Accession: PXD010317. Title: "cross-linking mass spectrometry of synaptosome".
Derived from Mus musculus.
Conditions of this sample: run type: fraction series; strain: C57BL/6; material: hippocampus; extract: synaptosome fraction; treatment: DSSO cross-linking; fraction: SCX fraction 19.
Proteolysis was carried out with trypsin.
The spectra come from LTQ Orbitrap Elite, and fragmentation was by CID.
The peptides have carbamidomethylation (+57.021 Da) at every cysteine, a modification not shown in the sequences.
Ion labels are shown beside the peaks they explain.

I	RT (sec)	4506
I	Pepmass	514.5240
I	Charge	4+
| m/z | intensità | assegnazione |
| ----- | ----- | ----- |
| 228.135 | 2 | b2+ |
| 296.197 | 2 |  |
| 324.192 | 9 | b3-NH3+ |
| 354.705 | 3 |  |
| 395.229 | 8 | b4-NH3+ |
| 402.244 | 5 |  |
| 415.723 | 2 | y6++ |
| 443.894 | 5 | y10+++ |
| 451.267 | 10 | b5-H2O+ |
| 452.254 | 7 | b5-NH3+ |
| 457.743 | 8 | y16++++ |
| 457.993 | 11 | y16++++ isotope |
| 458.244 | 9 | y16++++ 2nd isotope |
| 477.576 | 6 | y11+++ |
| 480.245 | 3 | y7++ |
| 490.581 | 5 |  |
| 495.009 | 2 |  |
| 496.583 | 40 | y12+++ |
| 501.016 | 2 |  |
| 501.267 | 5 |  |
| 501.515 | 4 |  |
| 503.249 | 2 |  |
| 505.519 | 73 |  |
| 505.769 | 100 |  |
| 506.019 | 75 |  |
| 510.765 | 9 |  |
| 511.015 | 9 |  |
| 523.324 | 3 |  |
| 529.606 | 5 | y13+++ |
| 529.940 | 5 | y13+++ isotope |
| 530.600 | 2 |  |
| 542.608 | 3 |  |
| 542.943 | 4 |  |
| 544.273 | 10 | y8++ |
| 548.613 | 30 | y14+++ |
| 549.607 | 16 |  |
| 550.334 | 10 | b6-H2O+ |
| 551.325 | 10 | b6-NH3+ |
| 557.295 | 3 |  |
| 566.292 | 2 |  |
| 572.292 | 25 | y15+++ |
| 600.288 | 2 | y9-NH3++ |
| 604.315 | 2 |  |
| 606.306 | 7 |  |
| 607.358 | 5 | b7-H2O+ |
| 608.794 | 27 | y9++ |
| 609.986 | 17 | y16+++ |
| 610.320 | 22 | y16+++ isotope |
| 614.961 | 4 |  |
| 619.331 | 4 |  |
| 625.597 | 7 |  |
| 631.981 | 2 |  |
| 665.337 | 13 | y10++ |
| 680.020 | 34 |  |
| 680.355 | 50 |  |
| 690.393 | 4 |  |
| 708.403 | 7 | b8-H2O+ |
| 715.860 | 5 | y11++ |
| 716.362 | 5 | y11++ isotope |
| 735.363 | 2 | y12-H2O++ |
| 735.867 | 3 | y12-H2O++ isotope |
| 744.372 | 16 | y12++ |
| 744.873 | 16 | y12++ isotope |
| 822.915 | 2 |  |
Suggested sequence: QVIAGVGTLEQEHAQYRR
Confidence: 99%
Other contenders: none close
PTMs: none
Formula: C88H143N29O28
Error: +0.6 ppm
Explained intensity: 45%
Cleavages seen: 11 of 17
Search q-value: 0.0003
Protein: Ras GTPase-activating protein 3 (Rasa3, Q60790)
Position in protein: 782-799
Observed mass: 2054.067 Da
Residues whose order the peaks leave open: Q1-V2, H13-R18